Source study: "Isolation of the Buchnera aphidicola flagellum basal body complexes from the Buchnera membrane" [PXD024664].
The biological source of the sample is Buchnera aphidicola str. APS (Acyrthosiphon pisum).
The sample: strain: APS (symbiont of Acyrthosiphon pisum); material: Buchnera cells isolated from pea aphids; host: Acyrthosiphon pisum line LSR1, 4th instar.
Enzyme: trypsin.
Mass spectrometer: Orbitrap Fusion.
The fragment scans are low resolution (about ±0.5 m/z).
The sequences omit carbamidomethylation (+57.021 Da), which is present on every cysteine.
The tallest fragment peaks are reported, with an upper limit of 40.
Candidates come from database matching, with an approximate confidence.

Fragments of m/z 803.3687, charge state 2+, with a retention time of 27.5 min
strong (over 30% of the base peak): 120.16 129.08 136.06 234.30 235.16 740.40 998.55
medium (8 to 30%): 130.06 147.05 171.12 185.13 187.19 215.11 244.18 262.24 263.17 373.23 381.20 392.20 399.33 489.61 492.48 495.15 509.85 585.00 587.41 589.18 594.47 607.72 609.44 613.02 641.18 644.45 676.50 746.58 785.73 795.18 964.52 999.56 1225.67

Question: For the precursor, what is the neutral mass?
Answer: It is 1604.723 Da, since (m/z − 1.00728) × 2 gives that value.

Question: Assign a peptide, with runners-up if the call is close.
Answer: TSREDFNNFNFSK [99%]

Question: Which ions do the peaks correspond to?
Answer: 147.05 [y1+], 234.30 [y2+], 381.20 [y3+], 495.15 [y4+], 589.18 [b5+], 964.52 [b8+], 1225.67 [b10+], 129.08 [y1-H2O+], 171.12 [b2-H2O+], 120.16 [Imm-F]

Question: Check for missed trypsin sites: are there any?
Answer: 1 in total, after R3.